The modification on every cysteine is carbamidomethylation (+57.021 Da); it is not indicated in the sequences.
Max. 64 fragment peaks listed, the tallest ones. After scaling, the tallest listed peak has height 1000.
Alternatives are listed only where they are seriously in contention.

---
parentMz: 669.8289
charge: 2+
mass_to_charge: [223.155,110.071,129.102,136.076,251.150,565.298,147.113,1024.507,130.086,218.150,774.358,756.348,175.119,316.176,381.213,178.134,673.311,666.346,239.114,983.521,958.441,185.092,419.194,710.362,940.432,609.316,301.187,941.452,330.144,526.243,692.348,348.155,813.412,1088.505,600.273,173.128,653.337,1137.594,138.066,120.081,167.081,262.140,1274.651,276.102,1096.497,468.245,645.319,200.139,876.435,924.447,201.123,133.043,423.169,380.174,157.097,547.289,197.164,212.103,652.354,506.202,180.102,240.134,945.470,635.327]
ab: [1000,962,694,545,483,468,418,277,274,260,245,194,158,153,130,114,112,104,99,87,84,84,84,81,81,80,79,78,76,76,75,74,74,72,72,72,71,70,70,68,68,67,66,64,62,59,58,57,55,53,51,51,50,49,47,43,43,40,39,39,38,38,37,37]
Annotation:
147.11	y1
218.15	y2
381.21	y3
468.25	y4
565.30	y5
666.35	y6
813.41	y7
1088.51	y9
251.15	b2
526.24	b4
673.31	b5
774.36	b6
958.44	b8
129.10	y1-H2O
130.09	y1-NH3
200.14	y2-H2O
201.12	y2-NH3
547.29	y5-H2O
924.45	y8-NH3
1024.51	y9-CH4SO
1137.59	y10-CH4SO
380.17	b3-H2O
609.32	b5-CH4SO
710.36	b6-CH4SO
756.35	b6-H2O
940.43	b8-H2O
223.16	a2
645.32	a5
157.10	internal PS-CO
167.08	internal PS-H2O
185.09	internal PS
276.10	internal M[Oxidation]Q
330.14	internal PSY-H2O
348.16	internal PSY
419.19	internal PSYA
423.17	internal M[Oxidation]QF
110.07	imm(H)
120.08	imm(F)
136.08	imm(Y)
Candidate sequences:
  HIM[Oxidation]QFTPSYAK [almost certain, 99%]
Elemental formula: C61H91N15O17S
Theoretical neutral mass: 1337.6438 Da
Precursor mass error: -0.4 ppm
Explained intensity: 82%
Bonds covered: 8 of 10
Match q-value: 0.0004

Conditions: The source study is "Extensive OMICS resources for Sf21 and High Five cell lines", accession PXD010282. Species listed for the study: Spodoptera frugiperda and Trichoplusia ni. Proteins were subjected to digestion with trypsin. Charge deconvolution was applied to those fragments whose charge was readable.